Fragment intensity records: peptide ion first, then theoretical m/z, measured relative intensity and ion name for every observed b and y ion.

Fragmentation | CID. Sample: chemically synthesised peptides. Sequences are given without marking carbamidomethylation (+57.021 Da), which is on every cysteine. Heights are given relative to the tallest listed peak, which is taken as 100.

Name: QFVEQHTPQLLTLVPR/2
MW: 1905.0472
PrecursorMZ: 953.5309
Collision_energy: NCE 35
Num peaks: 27
272.172 6 y2
371.240 10 y3
375.203 1 b3
484.324 5 y4
504.245 1 b4
585.372 17 y5
632.304 2 b5
637.883 6 y11^2
698.456 10 y6
701.912 7 y12^2
766.433 7 y13^2
768.414 1 b13^2
769.363 6 b6
811.540 4 y7
815.967 9 y14^2
870.410 16 b7
889.502 5 y15^2
939.599 1 y8
1036.651 100 y9
1137.699 37 y10
1208.606 2 b10
1274.758 24 y11
1321.690 6 b11
1402.817 9 y12
1531.859 2 y13
1535.822 4 b13
1634.890 9 b14

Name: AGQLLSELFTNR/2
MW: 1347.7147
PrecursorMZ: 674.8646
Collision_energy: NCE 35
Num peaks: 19
257.124 10 b3
289.162 10 y2
370.208 15 b4
390.210 38 y3
483.293 31 b5
537.278 66 y4
570.325 10 b6
610.835 6 y10^2
639.346 1 y11^2
650.362 30 y5
699.367 9 b7
779.405 29 y6
812.451 33 b8
866.437 100 y7
959.520 26 b9
979.521 35 y8
1060.567 8 b10
1092.605 11 y9
1174.610 2 b11

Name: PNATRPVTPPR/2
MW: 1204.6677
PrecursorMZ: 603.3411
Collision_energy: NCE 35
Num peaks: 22
175.119 5 y1
212.103 17 b2
272.172 1 y2
283.140 8 b3
333.700 3 y6^2
369.224 31 y3
384.188 4 b4
411.751 4 y7^2
419.233 1 b8^2
462.275 4 y8^2
467.759 5 b9^2
470.272 10 y4
497.793 19 y9^2
516.285 3 b10^2
540.289 40 b5
554.815 16 y10^2
569.341 4 y5
666.393 100 y6
736.410 14 b7
837.458 32 b8
934.510 5 b9
1031.563 10 b10

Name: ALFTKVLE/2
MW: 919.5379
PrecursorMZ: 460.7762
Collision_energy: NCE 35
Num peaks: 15
148.060 6 y1
185.128 27 b2
261.145 5 y2
332.197 6 b3
360.213 3 y3
368.716 21 y6^2
387.250 3 b7^2
425.258 3 y7^2
433.245 5 b4
488.308 6 y4
561.340 2 b5
589.356 20 y5
660.408 5 b6
736.424 100 y6
773.492 17 b7

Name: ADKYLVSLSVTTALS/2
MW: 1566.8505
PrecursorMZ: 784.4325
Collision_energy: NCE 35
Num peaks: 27
290.171 1 y3
315.166 2 b3
391.219 3 y4
478.230 4 b4
489.269 1 b9^2
492.266 11 y5
538.803 3 b10^2
589.327 3 b11^2
591.335 26 y6
639.851 4 b12^2
675.369 20 b13^2
678.367 26 y7
690.382 100 b6
691.401 27 y13^2
731.911 32 b14^2
748.914 7 y14^2
777.414 3 b7
791.451 2 y8
878.483 49 y9
890.498 54 b8
977.551 23 y10
1076.599 26 b10
1090.635 3 y11
1177.646 8 b11
1253.699 2 y12
1278.694 5 b12
1349.731 15 b13

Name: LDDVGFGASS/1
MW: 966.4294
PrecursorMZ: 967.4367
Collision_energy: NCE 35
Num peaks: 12
344.145 1 b3
443.214 1 b4
468.209 9 y5
500.235 1 b5
525.230 27 y6
624.299 12 y7
647.304 31 b6
704.325 15 b7
739.326 16 y8
775.362 96 b8
854.353 2 y9
862.394 100 b9

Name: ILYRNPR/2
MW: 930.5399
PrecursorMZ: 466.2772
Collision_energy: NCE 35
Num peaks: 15
175.119 56 y1
227.175 64 b2
272.172 96 y2
330.695 4 b5^2
353.193 60 y5^2
379.221 16 b6^2
386.215 68 y3
390.239 8 b3
409.735 84 y6^2
542.316 16 y4
546.340 48 b4
660.383 100 b5
705.379 36 y5
757.436 44 b6
818.463 4 y6

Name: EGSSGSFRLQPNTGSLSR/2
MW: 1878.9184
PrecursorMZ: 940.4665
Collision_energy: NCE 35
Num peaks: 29
375.235 3 y3
462.267 3 y4
519.289 6 y5
614.841 4 y11^2
620.336 8 y6
681.326 2 b13^2
688.376 5 y12^2
731.892 2 y13^2
734.379 3 y7
753.353 3 b15^2
760.402 8 y14^2
803.918 7 y15^2
808.358 15 b8
809.895 1 b16^2
831.432 86 y8
847.434 6 y16^2
853.411 1 b17^2
875.945 100 y17^2
921.442 12 b9
959.490 17 y9
1049.501 53 b10
1072.575 33 y10
1146.554 2 b11
1260.597 9 b12
1361.644 5 b13
1418.666 4 b14
1505.698 3 b15
1618.782 3 b16
1705.814 11 b17

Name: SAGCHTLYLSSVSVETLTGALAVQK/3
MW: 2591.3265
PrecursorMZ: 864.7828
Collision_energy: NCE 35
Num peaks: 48
257.097 2 b5^2
275.171 6 y2
374.240 23 y3
445.277 60 y4
502.237 2 b9^2
513.187 1 b5
545.753 1 b10^2
558.361 22 y5
589.269 3 b11^2
629.398 28 y6
638.803 4 b12^2
658.875 2 y13^2
682.319 7 b13^2
686.420 95 y7
708.409 2 y14^2
727.319 5 b7
731.853 6 b14^2
751.925 6 y15^2
787.467 76 y8
795.441 1 y16^2
796.375 17 b15^2
846.898 33 b16^2
851.983 7 y17^2
890.383 5 b8
900.551 14 y9
903.441 24 b17^2
933.515 3 y18^2
953.964 64 b18^2
982.475 15 b19^2
990.057 2 y19^2
1001.599 17 y10
1003.467 8 b9
1017.994 33 b20^2
1040.580 2 y20^2
1074.536 100 b21^2
1090.499 4 b10
1110.054 77 b22^2
1130.642 20 y11
1159.589 41 b23^2
1177.531 1 b11
1217.636 2 y23^2
1223.618 58 b24^2
1229.710 3 y12
1276.599 6 b12
1316.742 5 y13
1363.631 2 b13
1462.699 2 b14
1591.742 2 b15

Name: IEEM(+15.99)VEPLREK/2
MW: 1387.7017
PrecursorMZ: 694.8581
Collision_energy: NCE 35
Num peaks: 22
243.134 8 b2
276.155 3 y2
372.177 6 b3
432.257 10 y3
435.756 1 y7^2
509.273 9 y8^2
519.212 7 b4
545.341 2 y4
557.284 1 b9^2
573.795 62 y9^2
618.280 8 b5
621.805 2 b10^2
638.316 19 y10^2
642.393 100 y5
747.323 11 b6
771.436 45 y6
870.504 23 y7
957.460 5 b8
1017.540 9 y8
1113.561 8 b9
1146.582 8 y9
1242.604 7 b10

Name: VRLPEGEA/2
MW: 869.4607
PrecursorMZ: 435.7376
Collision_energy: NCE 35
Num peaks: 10
256.177 7 b2
276.119 3 y3
326.692 2 b6^2
369.261 8 b3
391.214 100 b7^2
502.214 6 y5
595.356 12 b5
615.298 9 y6
652.378 5 b6
781.420 17 b7

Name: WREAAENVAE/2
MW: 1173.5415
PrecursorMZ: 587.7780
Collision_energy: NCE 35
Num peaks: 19
219.098 22 y2
318.166 3 y3
343.188 6 b2
372.177 1 b6^2
429.199 5 b7^2
432.209 5 y4
472.230 4 b3
478.733 56 b8^2
514.251 100 b9^2
543.267 16 b4
561.251 9 y5
614.305 8 b5
632.289 2 y6
703.326 1 y7
743.347 20 b6
832.368 3 y8
857.390 13 b7
956.458 73 b8
1027.496 25 b9

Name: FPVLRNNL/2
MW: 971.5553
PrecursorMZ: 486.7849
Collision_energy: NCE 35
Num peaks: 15
245.128 14 b2
246.145 3 y2
344.197 7 b3
360.188 1 y3
364.724 8 y6^2
413.251 100 y7^2
421.238 22 b7^2
457.281 5 b4
516.289 13 y4
613.382 7 b5
629.373 28 y5
727.425 3 b6
728.441 45 y6
825.494 10 y7
841.468 1 b7

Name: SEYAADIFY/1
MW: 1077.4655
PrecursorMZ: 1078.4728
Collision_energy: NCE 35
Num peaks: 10
380.145 3 b3
451.182 3 b4
522.219 6 b5
557.261 1 y4
628.298 2 y5
637.246 21 b6
699.335 3 y6
750.330 85 b7
862.398 7 y7
897.399 100 b8